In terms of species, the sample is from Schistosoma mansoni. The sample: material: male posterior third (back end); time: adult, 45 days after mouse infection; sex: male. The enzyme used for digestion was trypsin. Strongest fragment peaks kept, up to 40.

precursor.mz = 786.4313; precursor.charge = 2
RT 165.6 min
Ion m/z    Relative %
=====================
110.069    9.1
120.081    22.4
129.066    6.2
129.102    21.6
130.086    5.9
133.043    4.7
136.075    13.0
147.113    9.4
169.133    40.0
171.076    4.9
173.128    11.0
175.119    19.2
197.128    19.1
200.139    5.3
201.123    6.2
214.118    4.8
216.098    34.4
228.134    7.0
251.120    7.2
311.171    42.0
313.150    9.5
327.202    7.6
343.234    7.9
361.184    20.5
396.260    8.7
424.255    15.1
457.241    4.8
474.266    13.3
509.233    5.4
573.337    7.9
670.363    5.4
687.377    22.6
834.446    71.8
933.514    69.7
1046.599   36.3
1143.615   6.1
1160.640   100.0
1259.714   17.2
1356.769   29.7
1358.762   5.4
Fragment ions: y1 +R (175.119) | y3 +GE (361.184) | y4 +I (474.266) | y5 +V (573.337) | y6 +N (687.377) | y7 +F (834.446) | y8 +V (933.514) | y9 +L (1046.599) | y10 +N (1160.640) | y11 +V (1259.714) | y12 +P (1356.769) | b2 +TN (216.098) | b3 +P (313.150) | y4-NH3 (457.241) | y10-NH3 (1143.615) | b5-NH3 (509.233) | int(PV-CO) (169.133) | int(PV) (197.128) | int(NL-CO) (200.139) | int(VN) (214.118) | int(NL) (228.134) | int(NPV) (311.171) | int(VNL) (327.202) | int(PVNL) (424.255) | Imm-F (120.081)
Leading candidate: TNPVNLVFNVIGER (prob. 0.99)
Modified residues: none; Molecular formula: C70H114N20O21; Calculated mass: 1570.8467 Da; Mass error: +0.8 ppm; Share of listed intensity explained: 83%; Bonds covered: 11 of 13; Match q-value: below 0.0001; From protein: Ig domain-containing protein (C4Q5U5); Observed mass: 1570.848 Da